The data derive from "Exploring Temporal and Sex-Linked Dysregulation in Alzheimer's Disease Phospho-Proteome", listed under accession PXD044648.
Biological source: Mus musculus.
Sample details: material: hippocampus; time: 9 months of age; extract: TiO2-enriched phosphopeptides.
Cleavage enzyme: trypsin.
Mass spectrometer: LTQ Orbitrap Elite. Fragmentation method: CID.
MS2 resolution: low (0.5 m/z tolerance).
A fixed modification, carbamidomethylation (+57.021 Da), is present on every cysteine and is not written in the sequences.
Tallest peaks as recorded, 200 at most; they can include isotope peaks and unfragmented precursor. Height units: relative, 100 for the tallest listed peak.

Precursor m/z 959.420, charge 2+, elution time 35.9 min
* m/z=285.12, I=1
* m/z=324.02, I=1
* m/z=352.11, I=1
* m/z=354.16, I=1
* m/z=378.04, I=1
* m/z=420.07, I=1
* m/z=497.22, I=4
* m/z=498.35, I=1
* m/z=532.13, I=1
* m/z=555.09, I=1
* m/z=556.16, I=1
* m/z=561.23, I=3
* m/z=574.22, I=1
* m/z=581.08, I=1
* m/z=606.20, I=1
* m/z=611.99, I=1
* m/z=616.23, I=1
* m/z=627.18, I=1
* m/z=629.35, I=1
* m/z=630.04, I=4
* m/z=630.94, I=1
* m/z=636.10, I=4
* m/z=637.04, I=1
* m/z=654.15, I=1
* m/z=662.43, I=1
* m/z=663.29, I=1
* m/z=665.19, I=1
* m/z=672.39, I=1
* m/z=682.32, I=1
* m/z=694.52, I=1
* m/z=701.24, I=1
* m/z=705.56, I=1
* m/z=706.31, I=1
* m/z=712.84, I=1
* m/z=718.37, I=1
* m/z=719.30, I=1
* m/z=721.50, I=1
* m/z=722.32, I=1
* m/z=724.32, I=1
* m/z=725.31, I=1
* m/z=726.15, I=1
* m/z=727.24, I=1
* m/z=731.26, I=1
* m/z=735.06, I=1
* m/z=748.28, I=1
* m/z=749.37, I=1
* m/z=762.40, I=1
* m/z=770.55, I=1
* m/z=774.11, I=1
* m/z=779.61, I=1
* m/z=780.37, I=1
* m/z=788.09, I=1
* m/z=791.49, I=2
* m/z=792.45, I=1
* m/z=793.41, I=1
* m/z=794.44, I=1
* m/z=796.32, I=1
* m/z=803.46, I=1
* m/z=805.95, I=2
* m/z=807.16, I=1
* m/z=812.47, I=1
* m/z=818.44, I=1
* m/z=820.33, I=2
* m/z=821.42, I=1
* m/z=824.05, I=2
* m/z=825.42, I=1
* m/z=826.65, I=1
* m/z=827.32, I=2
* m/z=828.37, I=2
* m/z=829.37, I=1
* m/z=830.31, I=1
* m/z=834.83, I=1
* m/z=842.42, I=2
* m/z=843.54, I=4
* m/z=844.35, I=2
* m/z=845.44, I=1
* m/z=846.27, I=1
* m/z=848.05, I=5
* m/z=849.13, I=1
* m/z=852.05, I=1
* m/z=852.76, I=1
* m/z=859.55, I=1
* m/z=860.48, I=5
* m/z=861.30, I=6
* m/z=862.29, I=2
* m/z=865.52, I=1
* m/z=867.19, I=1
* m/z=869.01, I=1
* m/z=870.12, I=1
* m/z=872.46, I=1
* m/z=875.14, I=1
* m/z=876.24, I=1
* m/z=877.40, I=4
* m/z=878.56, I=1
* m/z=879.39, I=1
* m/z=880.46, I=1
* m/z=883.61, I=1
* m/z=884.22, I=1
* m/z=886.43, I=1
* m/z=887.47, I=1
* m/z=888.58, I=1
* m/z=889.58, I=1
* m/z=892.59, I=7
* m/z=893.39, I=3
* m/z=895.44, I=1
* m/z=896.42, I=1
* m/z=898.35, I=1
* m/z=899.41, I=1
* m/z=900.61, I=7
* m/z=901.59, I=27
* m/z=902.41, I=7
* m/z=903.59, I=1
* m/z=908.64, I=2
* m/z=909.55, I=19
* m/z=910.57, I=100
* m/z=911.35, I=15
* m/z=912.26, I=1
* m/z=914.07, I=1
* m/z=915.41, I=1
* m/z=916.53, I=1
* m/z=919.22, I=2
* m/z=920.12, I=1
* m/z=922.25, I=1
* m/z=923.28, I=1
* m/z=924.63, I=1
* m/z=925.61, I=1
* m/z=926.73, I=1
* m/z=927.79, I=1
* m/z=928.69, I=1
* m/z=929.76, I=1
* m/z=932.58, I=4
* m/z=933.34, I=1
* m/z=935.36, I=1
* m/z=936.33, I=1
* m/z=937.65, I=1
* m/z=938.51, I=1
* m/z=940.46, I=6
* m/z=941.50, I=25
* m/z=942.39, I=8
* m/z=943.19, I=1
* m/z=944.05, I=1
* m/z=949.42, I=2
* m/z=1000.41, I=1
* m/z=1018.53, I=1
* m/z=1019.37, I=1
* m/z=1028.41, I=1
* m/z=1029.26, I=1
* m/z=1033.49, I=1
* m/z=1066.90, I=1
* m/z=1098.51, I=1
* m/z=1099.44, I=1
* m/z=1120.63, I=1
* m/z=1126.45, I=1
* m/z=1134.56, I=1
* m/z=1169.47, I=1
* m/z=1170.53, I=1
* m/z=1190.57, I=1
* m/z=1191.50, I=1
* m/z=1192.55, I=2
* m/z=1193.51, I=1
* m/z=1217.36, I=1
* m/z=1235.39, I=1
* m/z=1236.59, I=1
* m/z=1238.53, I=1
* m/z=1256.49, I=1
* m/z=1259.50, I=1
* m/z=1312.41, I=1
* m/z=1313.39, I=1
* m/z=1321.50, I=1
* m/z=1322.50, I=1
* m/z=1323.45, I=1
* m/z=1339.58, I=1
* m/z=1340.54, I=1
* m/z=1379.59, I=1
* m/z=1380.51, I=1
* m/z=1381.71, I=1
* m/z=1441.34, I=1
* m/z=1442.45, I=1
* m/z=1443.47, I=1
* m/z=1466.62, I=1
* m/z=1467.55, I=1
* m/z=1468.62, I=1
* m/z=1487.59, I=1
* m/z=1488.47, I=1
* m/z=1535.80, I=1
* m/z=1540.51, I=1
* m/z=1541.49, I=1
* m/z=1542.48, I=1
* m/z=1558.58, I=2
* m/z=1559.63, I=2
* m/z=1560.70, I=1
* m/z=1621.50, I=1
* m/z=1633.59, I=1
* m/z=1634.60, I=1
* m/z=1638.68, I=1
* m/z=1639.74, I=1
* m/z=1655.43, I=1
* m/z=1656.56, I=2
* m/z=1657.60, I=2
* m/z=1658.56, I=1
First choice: RQS[+79.9663]SGSTTNVASTPSDSR
Confidence in the match: 45%
Alternative assignments: RQSSGS[+79.9663]TTNVASTPSDSR (15%); RQSS[+79.9663]GSTTNVASTPSDSR (15%); RQSSGST[+79.9663]TNVASTPSDSR (10%)
Too few site-determining ions to place the modification firmly.
Fragment annotation for the leading candidate: 561.23 y5, 901.59 b9-H3PO4 or y9-H2O, 910.57 precursor-H3PO4++, 1558.58 b16-H3PO4, 1559.63 b16-H3PO4 M+1, 1656.56 b16, 1657.60 b16 M+1